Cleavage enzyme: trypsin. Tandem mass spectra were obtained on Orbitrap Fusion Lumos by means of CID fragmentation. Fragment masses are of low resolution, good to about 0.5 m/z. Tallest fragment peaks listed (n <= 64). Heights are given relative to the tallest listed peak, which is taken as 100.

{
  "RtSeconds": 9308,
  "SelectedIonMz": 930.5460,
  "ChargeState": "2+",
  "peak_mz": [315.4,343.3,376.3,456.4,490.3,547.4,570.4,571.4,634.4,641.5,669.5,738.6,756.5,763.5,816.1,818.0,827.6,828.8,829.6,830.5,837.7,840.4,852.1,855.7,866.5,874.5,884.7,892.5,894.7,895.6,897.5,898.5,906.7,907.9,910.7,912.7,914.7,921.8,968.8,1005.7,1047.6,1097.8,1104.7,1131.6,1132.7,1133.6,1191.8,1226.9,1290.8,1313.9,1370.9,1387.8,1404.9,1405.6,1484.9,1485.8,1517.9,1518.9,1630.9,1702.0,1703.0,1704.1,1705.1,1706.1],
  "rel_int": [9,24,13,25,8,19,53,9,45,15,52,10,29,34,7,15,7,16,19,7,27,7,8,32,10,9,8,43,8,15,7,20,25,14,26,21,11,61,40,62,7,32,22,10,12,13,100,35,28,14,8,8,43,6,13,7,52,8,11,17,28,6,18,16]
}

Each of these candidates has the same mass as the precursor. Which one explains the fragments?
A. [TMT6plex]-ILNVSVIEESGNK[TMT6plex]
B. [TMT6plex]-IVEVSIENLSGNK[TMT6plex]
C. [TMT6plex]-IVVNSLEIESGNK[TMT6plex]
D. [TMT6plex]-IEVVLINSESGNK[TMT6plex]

Which one? A, [TMT6plex]-ILNVSVIEESGNK[TMT6plex].

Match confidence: very high, 99%
Fragment assignments: a1+ (315.4), b1+ (343.3), y1+ (376.3), b2+ (456.4), y2+ (490.3), y3+ (547.4), b3+ (570.4), b3+ isotope (571.4), y4+ (634.4), a4+ (641.5), b4+ (669.5), b5-H2O+ (738.6), b5+ (756.5), y5+ (763.5), a6+ (827.6), b6-H2O+ (837.7), b6+ (855.7), y6-H2O+ (874.5), y6+ (892.5), parent-H2O++ (921.8), b7+ (968.8), y7+ (1005.7), b8+ (1097.8), y8+ (1104.7), y9+ (1191.8), b9+ (1226.9), y10+ (1290.8), b10+ (1313.9), b11+ (1370.9), y11-NH3+ (1387.8), y11+ (1404.9), b12+ (1484.9), b12+ isotope (1485.8), y12+ (1517.9), y12+ isotope (1518.9)